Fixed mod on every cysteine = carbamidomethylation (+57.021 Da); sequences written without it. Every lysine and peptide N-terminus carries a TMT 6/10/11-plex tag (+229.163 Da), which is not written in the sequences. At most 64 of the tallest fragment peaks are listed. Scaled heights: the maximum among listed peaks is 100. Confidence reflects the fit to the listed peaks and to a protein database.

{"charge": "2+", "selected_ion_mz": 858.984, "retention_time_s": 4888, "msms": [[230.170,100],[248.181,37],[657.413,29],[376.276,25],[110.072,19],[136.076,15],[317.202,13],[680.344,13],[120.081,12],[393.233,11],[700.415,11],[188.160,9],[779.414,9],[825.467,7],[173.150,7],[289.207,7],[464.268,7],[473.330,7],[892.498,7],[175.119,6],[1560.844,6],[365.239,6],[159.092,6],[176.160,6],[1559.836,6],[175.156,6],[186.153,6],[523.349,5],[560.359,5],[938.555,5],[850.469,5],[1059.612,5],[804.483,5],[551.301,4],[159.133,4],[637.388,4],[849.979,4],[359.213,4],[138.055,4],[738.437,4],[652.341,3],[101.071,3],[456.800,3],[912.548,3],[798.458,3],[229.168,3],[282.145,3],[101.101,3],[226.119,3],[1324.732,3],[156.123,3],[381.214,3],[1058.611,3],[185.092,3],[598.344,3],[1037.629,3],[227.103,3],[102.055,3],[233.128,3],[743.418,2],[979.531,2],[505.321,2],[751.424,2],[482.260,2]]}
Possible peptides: {"YASEVLSTNFK": 0.99}
Formula: C73[13C]8H127N15[15N]2O23; Theoretical neutral mass: 1715.9500 Da
Identified fragments: y1+ = 376.28; y2+ = 523.35; y3+ = 637.39; y4+ = 738.44; y5+ = 825.47; y6+ = 938.56; y7+ = 1037.63; y10+ = 1324.73; b1+ = 393.23; b2+ = 464.27; b3+ = 551.30; b4+ = 680.34; b5+ = 779.41; b6+ = 892.50; b7+ = 979.53; a1+ = 365.24; a5+ = 751.42; precursor-H2O++ = 849.98; precursor-NH3++ = 850.47; E immonium = 102.06; F immonium = 120.08; Y immonium = 136.08; cleaved tag = 230.17

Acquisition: Species sampled: Bos taurus. The sample: material: serum. Protein cleavage by trypsin. Spectra from Q Exactive.